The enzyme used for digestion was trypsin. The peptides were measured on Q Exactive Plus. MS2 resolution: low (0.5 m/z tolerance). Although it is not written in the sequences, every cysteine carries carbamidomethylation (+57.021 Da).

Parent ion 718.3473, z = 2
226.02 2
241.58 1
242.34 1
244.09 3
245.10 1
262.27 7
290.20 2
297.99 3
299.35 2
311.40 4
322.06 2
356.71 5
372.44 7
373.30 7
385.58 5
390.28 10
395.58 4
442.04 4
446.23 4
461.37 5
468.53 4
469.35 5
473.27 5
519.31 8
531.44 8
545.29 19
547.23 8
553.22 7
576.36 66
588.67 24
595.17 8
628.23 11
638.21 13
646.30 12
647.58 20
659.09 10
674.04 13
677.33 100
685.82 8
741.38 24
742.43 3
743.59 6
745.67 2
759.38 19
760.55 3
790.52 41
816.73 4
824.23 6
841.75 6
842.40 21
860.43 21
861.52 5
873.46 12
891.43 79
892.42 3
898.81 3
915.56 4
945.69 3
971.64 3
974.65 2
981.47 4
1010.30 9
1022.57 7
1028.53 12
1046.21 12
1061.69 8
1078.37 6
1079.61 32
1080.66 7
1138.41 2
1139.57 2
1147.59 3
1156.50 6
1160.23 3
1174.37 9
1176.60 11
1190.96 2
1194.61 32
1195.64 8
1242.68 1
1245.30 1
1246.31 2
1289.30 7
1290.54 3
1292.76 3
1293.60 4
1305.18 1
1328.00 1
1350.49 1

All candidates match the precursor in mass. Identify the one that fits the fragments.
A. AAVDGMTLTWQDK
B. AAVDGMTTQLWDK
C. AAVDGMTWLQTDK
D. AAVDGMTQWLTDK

A, AAVDGMTLTWQDK. A count of matched b and y ions gives 22 for A, 16 for B, 17 for C and 16 for D.

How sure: 99%
Peak labels: 244.09 = y2-H2O | 262.27 = y2 | 390.28 = y3 | 446.23 = y7++ | 545.29 = b6 | 576.36 = y4 | 628.23 = b7-H2O | 646.30 = b7 | 647.58 = y11++ | 674.04 = y12-H2O++ | 677.33 = y5 | 741.38 = b8-H2O | 742.43 = b8-H2O iso1 | 759.38 = b8 | 760.55 = b8 iso1 | 790.52 = y6 | 842.40 = b9-H2O | 860.43 = b9 | 861.52 = b9 iso1 | 873.46 = y7-H2O | 891.43 = y7 | 892.42 = y7 iso1 | 1022.57 = y8 | 1028.53 = b10-H2O | 1079.61 = y9 | 1080.66 = y9 iso1 | 1156.50 = b11-H2O | 1176.60 = y10-H2O | 1194.61 = y10 | 1195.64 = y10 iso1 | 1293.60 = y11